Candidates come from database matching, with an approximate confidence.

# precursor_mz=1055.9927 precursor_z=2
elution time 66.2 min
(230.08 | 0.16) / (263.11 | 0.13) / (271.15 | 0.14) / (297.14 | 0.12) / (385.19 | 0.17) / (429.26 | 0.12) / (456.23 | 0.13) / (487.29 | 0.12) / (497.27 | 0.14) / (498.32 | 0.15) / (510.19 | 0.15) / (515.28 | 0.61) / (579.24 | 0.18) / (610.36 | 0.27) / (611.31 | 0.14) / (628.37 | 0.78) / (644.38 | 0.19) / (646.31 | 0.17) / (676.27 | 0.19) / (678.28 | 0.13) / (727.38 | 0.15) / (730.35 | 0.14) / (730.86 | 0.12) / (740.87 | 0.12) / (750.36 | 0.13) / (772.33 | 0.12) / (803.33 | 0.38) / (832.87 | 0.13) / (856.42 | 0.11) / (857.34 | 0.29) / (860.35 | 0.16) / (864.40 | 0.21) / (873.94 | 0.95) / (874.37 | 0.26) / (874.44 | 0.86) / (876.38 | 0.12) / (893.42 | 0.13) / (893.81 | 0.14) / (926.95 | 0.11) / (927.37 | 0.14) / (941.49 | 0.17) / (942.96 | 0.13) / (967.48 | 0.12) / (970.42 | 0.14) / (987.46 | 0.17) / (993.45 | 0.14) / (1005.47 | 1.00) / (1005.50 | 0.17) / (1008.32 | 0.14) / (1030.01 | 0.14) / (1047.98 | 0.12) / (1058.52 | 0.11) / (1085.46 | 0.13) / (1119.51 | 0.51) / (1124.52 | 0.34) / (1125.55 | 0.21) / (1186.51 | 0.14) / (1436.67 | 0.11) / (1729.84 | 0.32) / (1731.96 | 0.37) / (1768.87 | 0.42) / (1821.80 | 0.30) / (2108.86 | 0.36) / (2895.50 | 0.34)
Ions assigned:
  864.40 y7
  1124.52 y9 +PY
  803.33 b7
  874.37 b8 +A
  987.46 b9 +L
  646.31 y11-NH3++
  510.19 b5-H2O
  857.34 b8-NH3
  970.42 b9-NH3
Suggested sequence: NDNPSFQALPYETTTQER
Match probability: 90%
Other contenders: nothing close
Molecular formula: C90H135N25O34 | Calculated mass: 2109.9603 Da | Matched intensity: 14% | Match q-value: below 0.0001 | Organism: Schizosaccharomyces pombe | Order taken from the database: N1-Q7, P10-Y11, E12-R18

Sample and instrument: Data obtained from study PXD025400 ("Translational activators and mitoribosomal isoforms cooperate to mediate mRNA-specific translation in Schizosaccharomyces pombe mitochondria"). The specimen is from Schizosaccharomyces pombe 927. Sample conditions: material: mitochondria; extract: anti-cMyc immunoprecipitate. Proteins were digested with trypsin. The instrument in this experiment was timsTOF Pro.